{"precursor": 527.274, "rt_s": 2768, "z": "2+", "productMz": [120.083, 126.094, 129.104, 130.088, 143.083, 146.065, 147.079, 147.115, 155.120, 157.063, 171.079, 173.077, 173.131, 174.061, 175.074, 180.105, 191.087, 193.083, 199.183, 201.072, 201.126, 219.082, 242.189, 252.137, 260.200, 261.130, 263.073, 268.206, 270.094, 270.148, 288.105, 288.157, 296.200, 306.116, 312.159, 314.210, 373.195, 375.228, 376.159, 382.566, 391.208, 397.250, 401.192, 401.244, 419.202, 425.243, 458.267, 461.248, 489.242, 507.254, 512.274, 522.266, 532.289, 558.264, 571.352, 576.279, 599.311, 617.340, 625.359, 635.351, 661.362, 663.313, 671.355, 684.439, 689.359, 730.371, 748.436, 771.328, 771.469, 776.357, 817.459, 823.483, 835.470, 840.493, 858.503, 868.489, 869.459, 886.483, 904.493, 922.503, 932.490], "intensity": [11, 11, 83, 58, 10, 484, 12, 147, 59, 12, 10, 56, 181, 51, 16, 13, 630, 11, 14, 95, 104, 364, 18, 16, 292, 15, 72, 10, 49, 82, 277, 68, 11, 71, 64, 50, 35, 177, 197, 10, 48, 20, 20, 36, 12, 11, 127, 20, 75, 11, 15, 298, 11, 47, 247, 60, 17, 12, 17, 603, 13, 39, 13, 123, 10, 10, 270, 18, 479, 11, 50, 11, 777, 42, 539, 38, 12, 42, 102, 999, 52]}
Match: MSSLLM(+15.99)DLK
Confidence in the match: 0.99
Mods: oxidation on M6
Intensity explained: 85%
From protein: E3 ubiquitin-protein ligase UBR2 (UBR2, Q8IWV8)
Residues: 375-383
Organism: Homo sapiens
Order not fixed by the main ion series: none
Annotated peaks: 129.104 [y1-18], 130.088 [y1-17], 147.079 [int SS-28], 147.115 [y1], 157.063 [int SS-18], 173.131 [int SL-28], 175.074 [int SS], 191.087 [a2], 201.072 [b2-18], 201.126 [int SL], 219.082 [b2], 242.189 [y2-18], 260.200 [y2], 261.130 [int LM(+15.99)], 263.073 [int M(+15.99)D], 270.148 [int SSL-18], 288.105 [b3-18], 288.157 [int SSL], 296.200 [int SLL-18], 306.116 [b3], 314.210 [int SLL], 375.228 [y3], 376.159 [int LM(+15.99)D], 391.208 [a4], 401.192 [b4-18], 401.244 [int SSLL], 419.202 [b4], 458.267 [y4-64], 461.248 [int SLLM(+15.99)], 489.242 [int LLM(+15.99)D], 522.266 [y4], 532.289 [b5], 571.352 [y5-64], 617.340 [y5-18], 635.351 [y5], 684.439 [y6-64], 748.436 [y6], 771.469 [y7-64], 817.459 [y7-18], 835.470 [y7], 858.503 [y8-64], 904.493 [y8-18], 922.503 [y8]

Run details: Organism: Homo sapiens. Peptide fragmentation: HCD.